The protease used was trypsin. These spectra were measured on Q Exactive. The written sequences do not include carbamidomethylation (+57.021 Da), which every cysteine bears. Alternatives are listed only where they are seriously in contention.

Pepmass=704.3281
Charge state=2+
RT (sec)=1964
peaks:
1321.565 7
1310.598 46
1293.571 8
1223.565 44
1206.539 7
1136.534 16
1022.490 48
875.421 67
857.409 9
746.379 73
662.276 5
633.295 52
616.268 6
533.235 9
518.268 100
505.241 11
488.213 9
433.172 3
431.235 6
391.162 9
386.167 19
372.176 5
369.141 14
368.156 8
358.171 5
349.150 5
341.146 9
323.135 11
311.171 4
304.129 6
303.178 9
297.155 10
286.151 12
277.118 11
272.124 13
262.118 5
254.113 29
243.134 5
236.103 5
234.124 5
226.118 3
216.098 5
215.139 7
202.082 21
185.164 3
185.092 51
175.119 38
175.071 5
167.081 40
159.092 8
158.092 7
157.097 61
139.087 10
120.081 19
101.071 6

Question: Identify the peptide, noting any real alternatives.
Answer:
  PSSNFEIDSQQR, near certain, 99%

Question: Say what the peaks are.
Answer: Imm-Q 101.071, Imm-F 120.081, a2+ 157.097, y1-NH3+ 158.092, b2-H2O+ 167.081, int. SS 175.071, y1+ 175.119, b2+ 185.092, int. SN 202.082, int. EI-CO 215.139, int. SQ 216.098, int. NF-CO 234.124, int. EI 243.134, b3-H2O+ 254.113, int. NF 262.118, b3+ 272.124, int. FE 277.118, y2-NH3+ 286.151, y2+ 303.178, int. SNF 349.150, a4+ 358.171, b4-H2O+ 368.156, b4-NH3+ 369.141, b4+ 386.167, int. NFE 391.162, y3+ 431.235, a5+ 505.241, y4+ 518.268, b5+ 533.235, y5-NH3+ 616.268, y5+ 633.295, b6+ 662.276, y6+ 746.379, y7-H2O+ 857.409, y7+ 875.421, y8+ 1022.490, y9+ 1136.534, y10-NH3+ 1206.539, y10+ 1223.565, y11-NH3+ 1293.571, y11+ 1310.598